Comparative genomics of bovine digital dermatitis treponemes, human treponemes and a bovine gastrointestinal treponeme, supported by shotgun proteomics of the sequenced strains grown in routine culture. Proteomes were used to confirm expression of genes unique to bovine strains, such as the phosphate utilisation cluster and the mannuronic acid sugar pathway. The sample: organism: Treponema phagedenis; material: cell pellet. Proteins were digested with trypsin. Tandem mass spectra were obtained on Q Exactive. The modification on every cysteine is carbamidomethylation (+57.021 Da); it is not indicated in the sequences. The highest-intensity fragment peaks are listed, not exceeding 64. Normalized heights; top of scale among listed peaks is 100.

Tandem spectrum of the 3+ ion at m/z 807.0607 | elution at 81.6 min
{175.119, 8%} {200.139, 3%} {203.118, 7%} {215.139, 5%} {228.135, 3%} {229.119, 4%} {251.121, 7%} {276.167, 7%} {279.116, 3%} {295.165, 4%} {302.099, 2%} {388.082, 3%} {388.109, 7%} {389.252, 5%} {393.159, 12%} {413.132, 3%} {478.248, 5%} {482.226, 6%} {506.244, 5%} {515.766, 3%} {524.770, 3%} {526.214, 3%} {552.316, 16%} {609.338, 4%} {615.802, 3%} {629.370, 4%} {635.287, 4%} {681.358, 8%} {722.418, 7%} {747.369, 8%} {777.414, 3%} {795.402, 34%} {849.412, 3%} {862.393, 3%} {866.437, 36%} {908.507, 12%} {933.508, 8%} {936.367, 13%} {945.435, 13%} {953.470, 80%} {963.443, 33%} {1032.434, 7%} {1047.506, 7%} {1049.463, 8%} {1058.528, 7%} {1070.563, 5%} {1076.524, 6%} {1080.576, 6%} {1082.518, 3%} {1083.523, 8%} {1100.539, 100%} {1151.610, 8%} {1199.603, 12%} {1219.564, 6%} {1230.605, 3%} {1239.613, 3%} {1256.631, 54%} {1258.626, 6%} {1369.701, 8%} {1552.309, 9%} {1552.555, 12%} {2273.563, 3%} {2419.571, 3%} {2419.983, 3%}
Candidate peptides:
1. FMNIEGEDLIGVFSANEYLTR with an M+1 precursor, probability 0.90
Molecular formula: C108H164N26O35S | Backbone bonds with an ion: 16 of 20 | Neutral mass: 2418.160 Da (M+1 peak) | Stretches of unproven order: F1-M2, G6-L9
Fragment matches: 175.119 y1 | 200.139 int NI-CO | 215.139 int LT | 228.135 int NI | 229.119 int DL | 251.121 a2 | 276.167 y2 | 279.116 b2 | 302.099 int GED | 389.252 y3 | 393.159 b3 | 478.248 a4 | 506.244 b4 | 552.316 y4 | 635.287 b5 | 681.358 y5 | 795.402 y6 | 849.412 y7-NH3 | 866.437 y7 | 953.470 y8 | 1032.434 b9-NH3 | 1049.463 b9 | 1100.539 y9 | 1199.603 y10 | 1219.564 b11 | 1239.613 y11-NH3 | 1256.631 y11